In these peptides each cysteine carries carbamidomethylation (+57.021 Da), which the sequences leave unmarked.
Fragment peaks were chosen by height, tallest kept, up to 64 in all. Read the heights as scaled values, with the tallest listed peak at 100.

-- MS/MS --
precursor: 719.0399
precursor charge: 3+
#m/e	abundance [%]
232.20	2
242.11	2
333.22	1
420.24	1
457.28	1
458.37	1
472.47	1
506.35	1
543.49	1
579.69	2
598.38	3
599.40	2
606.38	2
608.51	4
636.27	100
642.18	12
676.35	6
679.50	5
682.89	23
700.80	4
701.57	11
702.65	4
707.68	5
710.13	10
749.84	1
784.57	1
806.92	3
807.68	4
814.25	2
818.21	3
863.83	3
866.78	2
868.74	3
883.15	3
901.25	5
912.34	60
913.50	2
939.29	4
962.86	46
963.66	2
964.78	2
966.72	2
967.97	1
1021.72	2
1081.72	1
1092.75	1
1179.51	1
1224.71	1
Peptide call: ACTPIDIDQVEPVSDIVKR
Probability: 90%
Mass error: -0.6 ppm; Explained intensity: 63%; Cleavages seen: 4 of 18; Residues whose order the peaks leave open: A1-C2, D6-R19
Fragment ions: 608.51 (y16+++) | 636.27 (y17-H2O+++) | 642.18 (y17+++) | 806.92 (y14++) | 863.83 (y15++) | 912.34 (y16++) | 962.86 (y17++)

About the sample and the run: The origin of the sample is Staphylococcus aureus subsp. aureus str. Newman. Experimental condition: strain: Newman; material: cells; medium: chemically defined medium without methionine; treatment: methionine addition after methionine deprivation; dose: 10 mM methionine. Peptides were produced with trypsin as the protease. MS2 resolution: low (0.5 m/z tolerance).